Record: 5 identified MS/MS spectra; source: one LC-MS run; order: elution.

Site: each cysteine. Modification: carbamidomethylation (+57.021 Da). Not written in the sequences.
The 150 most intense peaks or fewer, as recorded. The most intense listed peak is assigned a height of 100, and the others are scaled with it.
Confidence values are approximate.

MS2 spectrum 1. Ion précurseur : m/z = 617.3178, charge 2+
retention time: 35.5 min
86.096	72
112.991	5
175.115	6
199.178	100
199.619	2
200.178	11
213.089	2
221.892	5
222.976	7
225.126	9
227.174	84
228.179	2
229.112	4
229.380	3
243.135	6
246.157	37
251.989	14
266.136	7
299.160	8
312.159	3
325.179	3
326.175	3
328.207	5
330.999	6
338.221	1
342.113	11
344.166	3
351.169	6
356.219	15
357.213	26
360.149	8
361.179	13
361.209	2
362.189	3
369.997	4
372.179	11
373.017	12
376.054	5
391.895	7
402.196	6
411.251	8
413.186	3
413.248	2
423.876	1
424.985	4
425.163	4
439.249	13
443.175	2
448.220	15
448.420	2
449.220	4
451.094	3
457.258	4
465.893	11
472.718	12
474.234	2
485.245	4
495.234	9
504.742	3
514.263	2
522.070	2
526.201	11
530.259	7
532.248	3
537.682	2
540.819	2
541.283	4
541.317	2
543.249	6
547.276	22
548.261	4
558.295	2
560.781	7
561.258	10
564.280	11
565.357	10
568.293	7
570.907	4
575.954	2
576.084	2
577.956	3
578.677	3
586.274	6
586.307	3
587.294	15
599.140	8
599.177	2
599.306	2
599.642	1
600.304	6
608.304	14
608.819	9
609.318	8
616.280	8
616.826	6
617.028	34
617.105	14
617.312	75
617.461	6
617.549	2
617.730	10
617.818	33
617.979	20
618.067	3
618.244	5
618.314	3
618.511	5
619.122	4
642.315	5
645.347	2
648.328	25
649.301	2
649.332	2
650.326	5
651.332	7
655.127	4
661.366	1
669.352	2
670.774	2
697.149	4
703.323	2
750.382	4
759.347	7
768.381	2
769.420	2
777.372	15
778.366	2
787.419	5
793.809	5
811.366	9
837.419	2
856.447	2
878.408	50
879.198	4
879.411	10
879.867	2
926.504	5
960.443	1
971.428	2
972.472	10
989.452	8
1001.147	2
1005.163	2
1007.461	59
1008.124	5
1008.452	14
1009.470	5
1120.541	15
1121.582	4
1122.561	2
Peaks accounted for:
mz,ion
175.115,y1 +R
246.157,y2 +A
361.179,y3 +D
448.220,y4 +S
547.276,y5 +V
648.328,y6 +T
777.372,y7 +E
878.408,y8 +T
1007.461,y9 +E
1120.541,y10 +L
560.781,y10^2+
227.174,b2 +LL
356.219,b3 +E
457.258,b4 +T
586.307,b5 +E
530.259,y5-NH3
759.347,y7-H2O
989.452,y9-H2O
495.234,y9-H2O^2+
439.249,b4-H2O
568.293,b5-H2O
669.352,b6-H2O
199.178,a2
608.304,precursor-H2O^2+
243.135,internal-LE
86.096,imm L/I
228.179,b2 M+1
449.220,y4 M+1
649.332,y6 M+1
879.411,y8 M+1
Ranking: {"LLETETVSDAR": "99%"}

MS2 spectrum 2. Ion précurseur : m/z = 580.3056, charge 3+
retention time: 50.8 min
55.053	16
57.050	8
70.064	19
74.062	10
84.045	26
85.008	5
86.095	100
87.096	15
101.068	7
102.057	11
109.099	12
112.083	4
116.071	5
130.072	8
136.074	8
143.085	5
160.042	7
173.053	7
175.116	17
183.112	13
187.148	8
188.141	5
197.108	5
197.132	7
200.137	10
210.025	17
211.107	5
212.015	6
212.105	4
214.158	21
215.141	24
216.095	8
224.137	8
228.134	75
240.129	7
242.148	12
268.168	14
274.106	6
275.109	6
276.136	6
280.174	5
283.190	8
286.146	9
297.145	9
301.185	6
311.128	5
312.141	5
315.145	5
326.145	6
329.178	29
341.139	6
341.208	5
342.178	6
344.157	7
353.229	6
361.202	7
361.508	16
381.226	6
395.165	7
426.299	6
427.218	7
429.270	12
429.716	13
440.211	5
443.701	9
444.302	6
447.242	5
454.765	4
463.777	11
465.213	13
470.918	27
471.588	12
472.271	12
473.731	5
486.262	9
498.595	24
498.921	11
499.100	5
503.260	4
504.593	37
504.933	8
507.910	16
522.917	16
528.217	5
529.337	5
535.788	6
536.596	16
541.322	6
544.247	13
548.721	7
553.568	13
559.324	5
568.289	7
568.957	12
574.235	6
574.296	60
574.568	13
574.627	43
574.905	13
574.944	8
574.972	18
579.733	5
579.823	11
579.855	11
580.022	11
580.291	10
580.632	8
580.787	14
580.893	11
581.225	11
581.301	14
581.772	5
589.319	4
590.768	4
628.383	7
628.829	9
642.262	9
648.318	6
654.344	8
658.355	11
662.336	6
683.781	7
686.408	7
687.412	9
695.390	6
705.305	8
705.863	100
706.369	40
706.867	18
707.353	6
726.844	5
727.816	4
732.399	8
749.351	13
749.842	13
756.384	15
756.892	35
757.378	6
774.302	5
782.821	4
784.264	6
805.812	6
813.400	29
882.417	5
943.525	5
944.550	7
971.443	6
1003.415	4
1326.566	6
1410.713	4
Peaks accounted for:
mz,ion
175.116,y1 +R
444.302,y3 +IR
559.324,y4 +D
429.716,y7^2+ +PSD
486.262,y8^2+ +L
535.788,y9^2+ +V
628.829,y11^2+ +GE
1410.713,y13 +PG
705.863,y13^2+
756.384,y14^2+ +T
504.593,y14^3+
813.400,y15^2+ +N
228.134,b2 +LN
329.178,b3 +T
541.322,y4-H2O
211.107,b2-NH3
200.137,a2
301.185,a3
574.296,precursor-H2O^3+
440.211,internal-PGGEV
70.064,imm P
84.045,imm E-H2O
86.095,imm L/I
574.627,precursor-H2O^3+ M+1
706.369,y13^2+ M+1
706.867,y13^2+ M+2
Ranking: {"LNTPGGEVLPSDDIRR": "90%"}

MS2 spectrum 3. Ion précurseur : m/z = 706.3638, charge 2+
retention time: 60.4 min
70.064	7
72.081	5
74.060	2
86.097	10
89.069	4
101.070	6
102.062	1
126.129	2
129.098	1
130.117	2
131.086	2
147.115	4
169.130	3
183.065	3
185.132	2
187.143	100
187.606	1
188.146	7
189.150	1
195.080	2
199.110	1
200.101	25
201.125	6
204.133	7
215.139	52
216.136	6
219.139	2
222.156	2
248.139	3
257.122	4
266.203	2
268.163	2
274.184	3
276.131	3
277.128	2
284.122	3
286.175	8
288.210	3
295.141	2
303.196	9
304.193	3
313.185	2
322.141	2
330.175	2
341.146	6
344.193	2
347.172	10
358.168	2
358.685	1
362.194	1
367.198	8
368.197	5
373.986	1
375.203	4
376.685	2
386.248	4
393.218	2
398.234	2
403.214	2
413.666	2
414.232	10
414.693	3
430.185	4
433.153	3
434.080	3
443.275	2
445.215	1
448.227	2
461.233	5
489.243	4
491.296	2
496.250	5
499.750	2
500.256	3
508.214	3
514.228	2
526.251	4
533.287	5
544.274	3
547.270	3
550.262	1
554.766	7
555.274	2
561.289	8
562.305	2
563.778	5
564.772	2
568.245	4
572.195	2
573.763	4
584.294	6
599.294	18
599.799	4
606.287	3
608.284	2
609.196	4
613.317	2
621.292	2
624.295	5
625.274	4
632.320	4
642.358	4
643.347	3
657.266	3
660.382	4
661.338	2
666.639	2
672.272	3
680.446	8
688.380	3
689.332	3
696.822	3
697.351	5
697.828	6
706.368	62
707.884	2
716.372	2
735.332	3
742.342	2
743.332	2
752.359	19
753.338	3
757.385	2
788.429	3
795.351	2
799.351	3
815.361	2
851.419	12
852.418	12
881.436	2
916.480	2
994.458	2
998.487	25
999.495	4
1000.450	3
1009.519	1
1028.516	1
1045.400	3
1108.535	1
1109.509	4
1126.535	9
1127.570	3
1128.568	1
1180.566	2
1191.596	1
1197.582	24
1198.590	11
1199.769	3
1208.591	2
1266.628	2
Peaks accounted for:
mz,ion
147.115,y1 +K
204.133,y2 +G
367.198,y3 +Y
624.295,y5 +QE
752.359,y6 +Q
376.685,y6^2+
851.419,y7 +V
998.487,y8 +F
499.750,y8^2+
1126.535,y9 +Q
563.778,y9^2+
1197.582,y10 +A
599.294,y10^2+
215.139,b2 +TI
286.175,b3 +A
414.232,b4 +Q
660.382,b6 +FV
788.429,b7 +Q
916.480,b8 +Q
1208.591,b10 +EY
606.287,y5-H2O
735.332,y6-NH3
1108.535,y9-H2O
1109.509,y9-NH3
554.766,y9-H2O^2+
1180.566,y10-NH3
268.163,b3-H2O
544.274,b5-NH3
642.358,b6-H2O
643.347,b6-NH3
1028.516,b9-NH3
74.060,a1
187.143,a2
697.351,precursor-H2O^2+
200.101,internal-AQ
248.139,internal-QF-CO
257.122,internal-QQ
276.131,internal-QF
313.185,internal-IAQ
347.172,internal-AQF
375.203,internal-QFV
72.081,imm V
86.097,imm L/I
101.070,imm Q
188.146,a2 M+1
189.150,a2 M+2
599.799,y10^2+ M+1
852.418,y7 M+1
999.495,y8 M+1
1198.590,y10 M+1
Ranking: {"TIAQFVQQEYGK": "99%"}

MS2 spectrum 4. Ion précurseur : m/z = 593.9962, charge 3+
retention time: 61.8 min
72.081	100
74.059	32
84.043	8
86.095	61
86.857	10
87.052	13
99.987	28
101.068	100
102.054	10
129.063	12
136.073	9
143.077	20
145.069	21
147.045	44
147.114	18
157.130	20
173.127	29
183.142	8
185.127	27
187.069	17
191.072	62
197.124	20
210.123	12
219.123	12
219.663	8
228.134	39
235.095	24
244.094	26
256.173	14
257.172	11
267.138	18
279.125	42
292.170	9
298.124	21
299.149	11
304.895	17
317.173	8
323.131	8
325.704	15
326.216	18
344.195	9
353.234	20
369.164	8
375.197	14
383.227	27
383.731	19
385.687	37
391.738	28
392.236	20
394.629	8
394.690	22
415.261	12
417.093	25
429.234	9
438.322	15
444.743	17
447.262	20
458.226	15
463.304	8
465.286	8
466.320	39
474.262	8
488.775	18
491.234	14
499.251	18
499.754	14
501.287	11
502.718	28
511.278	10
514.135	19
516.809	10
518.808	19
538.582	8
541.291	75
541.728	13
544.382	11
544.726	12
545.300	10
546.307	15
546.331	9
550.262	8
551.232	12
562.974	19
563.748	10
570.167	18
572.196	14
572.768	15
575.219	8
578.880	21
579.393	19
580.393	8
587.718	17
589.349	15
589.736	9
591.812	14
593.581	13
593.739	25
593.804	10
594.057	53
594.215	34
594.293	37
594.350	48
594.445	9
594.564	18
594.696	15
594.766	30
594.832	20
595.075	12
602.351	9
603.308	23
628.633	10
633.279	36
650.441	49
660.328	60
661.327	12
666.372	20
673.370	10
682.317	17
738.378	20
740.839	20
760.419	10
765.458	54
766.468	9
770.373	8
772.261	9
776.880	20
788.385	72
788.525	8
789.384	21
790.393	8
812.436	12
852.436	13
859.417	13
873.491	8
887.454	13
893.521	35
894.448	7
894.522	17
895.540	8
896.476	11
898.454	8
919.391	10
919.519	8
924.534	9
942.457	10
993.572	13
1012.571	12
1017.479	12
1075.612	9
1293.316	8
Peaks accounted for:
mz,ion
474.262,y4
603.308,y5 +E
660.328,y6 +G
788.385,y7 +Q
394.690,y7^2+
887.454,y8 +V
812.436,y15^2+
256.173,b2 +RV
353.234,b3 +P
466.320,b4 +L
579.393,b5 +L
650.441,b6 +A
765.458,b7 +D
383.227,b7^2+
893.521,b8 +Q
447.262,b8^2+
589.349,b11^2+ +VQG
770.373,y7-H2O
385.687,y7-H2O^2+
499.251,y9-H2O^2+
738.378,b14-NH3^2+
72.081,imm V
84.043,imm E-H2O
86.095,imm L/I
102.054,imm E
383.731,b7^2+ M+1
499.754,y9-H2O^2+ M+1
580.393,b5 M+1
661.327,y6 M+1
766.468,b7 M+1
789.384,y7 M+1
790.393,y7 M+2
894.522,b8 M+1
Ranking: {"RVPLLADQVQGEDALR": "99%"}

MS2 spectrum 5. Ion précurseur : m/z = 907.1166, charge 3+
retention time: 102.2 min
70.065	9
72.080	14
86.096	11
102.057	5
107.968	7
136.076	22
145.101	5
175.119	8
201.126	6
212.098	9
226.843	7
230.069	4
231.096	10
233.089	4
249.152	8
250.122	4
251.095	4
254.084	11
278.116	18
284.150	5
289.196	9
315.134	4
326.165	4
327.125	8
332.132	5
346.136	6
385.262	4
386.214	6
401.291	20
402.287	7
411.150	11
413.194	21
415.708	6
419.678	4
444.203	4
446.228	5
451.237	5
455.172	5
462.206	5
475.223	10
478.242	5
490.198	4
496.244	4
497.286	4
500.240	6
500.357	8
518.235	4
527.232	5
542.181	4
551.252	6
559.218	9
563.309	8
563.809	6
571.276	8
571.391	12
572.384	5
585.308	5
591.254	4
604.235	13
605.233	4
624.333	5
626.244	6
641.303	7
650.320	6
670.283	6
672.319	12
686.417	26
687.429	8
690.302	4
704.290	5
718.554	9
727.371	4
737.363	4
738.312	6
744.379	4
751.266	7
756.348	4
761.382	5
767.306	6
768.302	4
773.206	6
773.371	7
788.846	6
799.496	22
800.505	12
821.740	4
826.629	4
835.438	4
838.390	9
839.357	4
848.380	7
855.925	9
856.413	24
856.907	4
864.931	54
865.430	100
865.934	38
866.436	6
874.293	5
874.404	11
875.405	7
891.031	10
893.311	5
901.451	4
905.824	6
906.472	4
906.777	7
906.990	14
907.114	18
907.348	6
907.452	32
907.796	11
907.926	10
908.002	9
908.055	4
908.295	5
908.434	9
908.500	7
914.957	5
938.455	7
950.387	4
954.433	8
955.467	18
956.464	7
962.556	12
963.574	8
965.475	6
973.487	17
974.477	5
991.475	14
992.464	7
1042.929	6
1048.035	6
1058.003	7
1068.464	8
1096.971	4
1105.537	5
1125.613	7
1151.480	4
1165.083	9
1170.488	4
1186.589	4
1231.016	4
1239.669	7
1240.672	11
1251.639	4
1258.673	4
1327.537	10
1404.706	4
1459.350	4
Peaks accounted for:
mz,ion
175.119,y1 +R
401.291,y3 +LL
500.357,y4 +V
571.391,y5 +A
686.417,y6 +D
799.496,y7 +I
962.556,y8 +Y
1125.613,y9 +Y
563.309,y9^2+
1239.669,y10 +N
864.931,y14^2+
231.096,b2 +TE
518.235,b5 +TVS
991.475,b10
855.925,y14-H2O^2+
856.413,y14-NH3^2+
413.194,b4-H2O
500.240,b5-H2O
571.276,b6-H2O
672.319,b7-H2O
773.371,b8-H2O
874.404,b9-H2O
973.487,b10-H2O
901.451,precursor-NH3^3+
907.114,precursor^3+
604.235,internal-YNYY
70.065,imm P
72.080,imm V
86.096,imm L/I
136.076,imm Y
563.809,y9^2+ M+1
800.505,y7 M+1
856.907,y14-NH3^2+ M+1
865.430,y14^2+ M+1
865.934,y14^2+ M+2
866.436,y14^2+ M+3
875.405,b9-H2O M+1
907.452,precursor^3+ M+1
Ranking: {"TETVSATTTVPNDYNYYIDAVLLR": "90%"}

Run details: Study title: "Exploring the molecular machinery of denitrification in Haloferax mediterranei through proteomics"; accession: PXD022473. Species sampled: Haloferax mediterranei ATCC 33500. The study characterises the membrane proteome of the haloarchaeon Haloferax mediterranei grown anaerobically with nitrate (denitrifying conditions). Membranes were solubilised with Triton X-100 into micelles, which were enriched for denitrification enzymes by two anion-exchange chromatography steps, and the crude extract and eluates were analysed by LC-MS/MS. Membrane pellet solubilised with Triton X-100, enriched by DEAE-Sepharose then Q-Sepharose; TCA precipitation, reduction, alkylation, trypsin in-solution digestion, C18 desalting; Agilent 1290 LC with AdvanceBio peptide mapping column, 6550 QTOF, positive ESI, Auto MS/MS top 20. Sample details: strain: R-4 (ATCC 33500); material: membrane fraction (detergent micelles); genotype: wild type; treatment: anaerobic with 50 mM nitrate (denitrifying); time: 6 days anaerobic incubation; medium: 20% salt water with 0.5% yeast extract; extract: Triton X-100 solubilised membrane proteins; method: reversed-phase peptide LC, positive ESI QTOF, Auto MS/MS. Proteins were digested with trypsin. Fragmentation was done with CID.